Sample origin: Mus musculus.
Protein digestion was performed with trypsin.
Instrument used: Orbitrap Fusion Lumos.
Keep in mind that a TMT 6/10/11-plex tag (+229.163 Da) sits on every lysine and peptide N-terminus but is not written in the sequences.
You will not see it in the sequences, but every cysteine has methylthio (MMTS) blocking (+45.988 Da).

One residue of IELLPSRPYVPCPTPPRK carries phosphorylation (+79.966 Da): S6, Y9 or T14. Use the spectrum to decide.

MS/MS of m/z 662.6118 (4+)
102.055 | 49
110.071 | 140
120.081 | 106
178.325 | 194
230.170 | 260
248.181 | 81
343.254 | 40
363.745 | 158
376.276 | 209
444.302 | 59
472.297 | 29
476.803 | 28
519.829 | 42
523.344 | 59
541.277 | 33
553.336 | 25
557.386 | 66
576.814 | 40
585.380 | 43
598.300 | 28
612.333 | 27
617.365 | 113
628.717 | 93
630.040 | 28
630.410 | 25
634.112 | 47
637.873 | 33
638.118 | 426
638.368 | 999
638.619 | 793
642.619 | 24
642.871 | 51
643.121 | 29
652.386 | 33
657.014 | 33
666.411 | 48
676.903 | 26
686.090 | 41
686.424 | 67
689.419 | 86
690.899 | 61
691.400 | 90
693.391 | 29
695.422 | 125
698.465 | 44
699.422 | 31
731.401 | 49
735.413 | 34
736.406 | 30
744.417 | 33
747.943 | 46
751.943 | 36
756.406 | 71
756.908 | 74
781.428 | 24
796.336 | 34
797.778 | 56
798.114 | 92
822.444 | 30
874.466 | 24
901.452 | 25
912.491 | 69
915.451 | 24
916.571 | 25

There is a fit between b10++ at 699.422, b11++ at 747.943 and b12++ at 822.444 and T14, and none between b10++ at 699.422, b11++ at 747.943 and b12++ at 822.444 and Y9. b7++ at 519.829, b10++ at 699.422 and b11++ at 747.943 can be explained by T14 but not by S6. IELLPSRPYVPCPT[+79.9663]PPRK, modified at T14.

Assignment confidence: 0.99
Interpreted peaks: {"Imm-E": 102.055, "intact tag": 230.170, "b1": 343.254, "y4++": 363.745, "y1": 376.276, "a2": 444.302, "b2": 472.297, "b7++": 519.829, "a3": 557.386, "y8-H3PO4++": 576.814, "b3": 585.380, "precursor-H3PO4++++": 638.118, "precursor-H3PO4++++ M+1": 638.368, "precursor-H3PO4++++ M+2": 638.619, "b4": 698.465, "b10++": 699.422, "b11++": 747.943, "y11-H3PO4++": 756.406, "y11-H3PO4++ M+1": 756.908, "b12++": 822.444, "b14-H3PO4++": 912.491}